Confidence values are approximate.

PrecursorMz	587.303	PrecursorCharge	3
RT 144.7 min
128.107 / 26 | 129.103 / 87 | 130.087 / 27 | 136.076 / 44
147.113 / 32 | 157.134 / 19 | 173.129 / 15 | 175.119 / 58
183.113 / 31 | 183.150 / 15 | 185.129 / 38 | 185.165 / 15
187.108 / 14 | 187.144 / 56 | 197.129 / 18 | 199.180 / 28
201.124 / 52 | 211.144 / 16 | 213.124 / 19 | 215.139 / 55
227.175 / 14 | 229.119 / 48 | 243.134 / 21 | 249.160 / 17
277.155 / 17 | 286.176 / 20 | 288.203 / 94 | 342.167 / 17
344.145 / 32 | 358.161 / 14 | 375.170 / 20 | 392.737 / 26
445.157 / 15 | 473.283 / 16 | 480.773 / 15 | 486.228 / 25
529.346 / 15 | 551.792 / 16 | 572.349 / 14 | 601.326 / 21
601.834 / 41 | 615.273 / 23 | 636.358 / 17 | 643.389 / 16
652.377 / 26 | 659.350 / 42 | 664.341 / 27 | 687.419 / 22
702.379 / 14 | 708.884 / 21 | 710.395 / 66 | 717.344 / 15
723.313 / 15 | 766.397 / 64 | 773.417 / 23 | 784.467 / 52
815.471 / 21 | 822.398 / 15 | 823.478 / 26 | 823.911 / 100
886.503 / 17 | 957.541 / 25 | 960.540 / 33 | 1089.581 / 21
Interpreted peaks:
y1	175.119
a2	201.124
b2	229.119
y2	288.203
b3	344.145
int. DIE	358.161
int. DDVD	445.157
y8++	480.773
y10++	601.834
y11++	659.350
y12++	708.884
y6	710.395
y13++	766.397
y7	823.478
y14++	823.911
y8	960.540
y9	1089.581
First choice: IDDVDIEHIGLHDLR [high]
PTMs: none
Molecular formula: C76H122N22O26
Matched intensity: 39%
Bonds covered: 11 of 14
Protein match: LD17001p (rdog, Q961D3)
Measured neutral mass: 1758.887 Da

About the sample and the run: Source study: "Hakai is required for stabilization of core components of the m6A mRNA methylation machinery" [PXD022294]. The sample derives from Drosophila melanogaster. The sample: strain: S2R+; material: cells; genotype: control knockdown (lacZ dsRNA). Enzyme used for proteolysis: trypsin. Instrument: Q Exactive Plus, HCD.